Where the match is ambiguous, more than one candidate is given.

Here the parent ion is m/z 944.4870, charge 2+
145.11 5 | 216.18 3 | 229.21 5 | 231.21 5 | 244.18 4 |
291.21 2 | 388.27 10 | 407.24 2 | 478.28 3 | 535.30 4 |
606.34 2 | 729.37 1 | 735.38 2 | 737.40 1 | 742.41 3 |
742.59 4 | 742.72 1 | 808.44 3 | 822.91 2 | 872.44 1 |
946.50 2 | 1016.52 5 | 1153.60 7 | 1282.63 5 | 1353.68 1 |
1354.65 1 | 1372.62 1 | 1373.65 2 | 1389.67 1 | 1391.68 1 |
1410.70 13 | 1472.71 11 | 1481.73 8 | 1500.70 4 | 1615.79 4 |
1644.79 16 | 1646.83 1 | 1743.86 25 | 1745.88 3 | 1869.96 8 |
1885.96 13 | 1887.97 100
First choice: no confident match
Measured neutral mass: 1886.959 Da

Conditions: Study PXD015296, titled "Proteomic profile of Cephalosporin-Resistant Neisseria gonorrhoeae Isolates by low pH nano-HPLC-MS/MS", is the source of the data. Sample species: Neisseria gonorrhoeae. The sample: material: cells; medium: GC agar; time: 20 h growth; extract: whole-cell lysate, tryptic peptides; itraq channels: reference strain ATCC 49226 (114) and three cephalosporin-resistant clinical isolates (115, 116, 117). The peptides come from proteins digested with trypsin. Data were collected on Q Exactive.